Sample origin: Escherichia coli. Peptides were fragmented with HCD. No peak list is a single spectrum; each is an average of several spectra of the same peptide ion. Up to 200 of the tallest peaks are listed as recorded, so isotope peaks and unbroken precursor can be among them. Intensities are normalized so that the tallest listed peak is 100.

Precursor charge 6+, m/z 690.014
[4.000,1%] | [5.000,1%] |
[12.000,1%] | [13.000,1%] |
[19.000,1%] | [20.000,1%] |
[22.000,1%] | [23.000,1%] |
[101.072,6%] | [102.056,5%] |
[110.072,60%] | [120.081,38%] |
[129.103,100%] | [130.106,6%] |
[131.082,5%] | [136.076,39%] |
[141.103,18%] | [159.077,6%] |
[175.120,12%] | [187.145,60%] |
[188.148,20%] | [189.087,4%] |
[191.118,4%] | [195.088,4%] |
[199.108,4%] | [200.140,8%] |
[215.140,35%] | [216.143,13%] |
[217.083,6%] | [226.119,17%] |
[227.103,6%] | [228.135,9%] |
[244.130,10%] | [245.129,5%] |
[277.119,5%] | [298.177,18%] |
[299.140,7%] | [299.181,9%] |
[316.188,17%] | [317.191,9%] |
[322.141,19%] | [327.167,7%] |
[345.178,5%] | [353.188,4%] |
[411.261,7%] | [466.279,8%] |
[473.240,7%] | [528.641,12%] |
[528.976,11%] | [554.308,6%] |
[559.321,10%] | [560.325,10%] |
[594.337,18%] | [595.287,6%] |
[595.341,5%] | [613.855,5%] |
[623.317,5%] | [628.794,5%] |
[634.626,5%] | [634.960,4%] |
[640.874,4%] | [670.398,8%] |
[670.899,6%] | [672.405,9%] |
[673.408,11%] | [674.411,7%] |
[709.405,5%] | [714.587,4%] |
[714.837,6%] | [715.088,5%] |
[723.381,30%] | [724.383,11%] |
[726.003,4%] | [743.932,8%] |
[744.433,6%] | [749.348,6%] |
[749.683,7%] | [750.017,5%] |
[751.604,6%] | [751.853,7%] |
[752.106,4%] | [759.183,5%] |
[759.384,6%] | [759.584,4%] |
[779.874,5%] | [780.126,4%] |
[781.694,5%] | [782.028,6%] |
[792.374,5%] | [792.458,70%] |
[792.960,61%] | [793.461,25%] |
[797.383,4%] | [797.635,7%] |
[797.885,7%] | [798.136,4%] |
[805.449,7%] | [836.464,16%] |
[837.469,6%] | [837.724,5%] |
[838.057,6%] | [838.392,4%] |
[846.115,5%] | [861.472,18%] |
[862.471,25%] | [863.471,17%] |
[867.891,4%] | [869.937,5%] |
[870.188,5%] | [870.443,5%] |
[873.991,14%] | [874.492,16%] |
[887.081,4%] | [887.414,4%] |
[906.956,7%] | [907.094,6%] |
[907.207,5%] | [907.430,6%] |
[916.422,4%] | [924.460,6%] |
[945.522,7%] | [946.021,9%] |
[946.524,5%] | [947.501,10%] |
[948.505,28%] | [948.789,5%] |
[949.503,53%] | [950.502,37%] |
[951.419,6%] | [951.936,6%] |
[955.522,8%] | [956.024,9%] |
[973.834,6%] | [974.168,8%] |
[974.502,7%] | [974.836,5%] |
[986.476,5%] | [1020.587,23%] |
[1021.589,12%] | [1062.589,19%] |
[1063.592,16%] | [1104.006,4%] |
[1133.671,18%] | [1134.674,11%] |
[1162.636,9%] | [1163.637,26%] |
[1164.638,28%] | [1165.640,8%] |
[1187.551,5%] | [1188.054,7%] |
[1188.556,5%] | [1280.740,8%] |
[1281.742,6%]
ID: TDKPAFSFQGHPEASPGPHDAAPLFDHFIALIEQYRK
Assignment confidence: 0.90
PTMs: none | Monoisotopic mass: 4134.0388 Da | Share of listed intensity explained: 31% | Bond coverage: 13 of 36
Peak assignments: Imm-Q at 101.072, Imm-E at 102.056, Imm-H at 110.072, Imm-F at 120.081, y1-H2O at 129.103, y1-H2O 13C at 130.106, Imm-Y at 136.076, a2 at 189.087, b2 at 217.083, b3-H2O at 327.167, b3 at 345.178, y5-H2O++ at 353.188, y3 at 466.279, int PLFD at 473.240, y4 at 594.337, y4 13C at 595.341, y10++ at 640.874, y11++ at 709.405, y5 at 723.381, y5 13C at 724.383, b22+++ at 749.348, b22+++ 13C at 749.683, b22+++ 13C2 at 750.017, b23+++ at 781.694, b23+++ 13C at 782.028, y6 at 836.464, y6 13C at 837.469, y15++ at 945.522, y15++ 13C at 946.021, y15++ 13C2 at 946.524, y26+++ at 973.834, y26+++ 13C at 974.168, y26+++ 13C2 at 974.502, y26+++ 13C3 at 974.836, y8 at 1020.587, y8 13C at 1021.589, y9 at 1133.671, y9 13C at 1134.674, y10 at 1280.740, y10 13C at 1281.742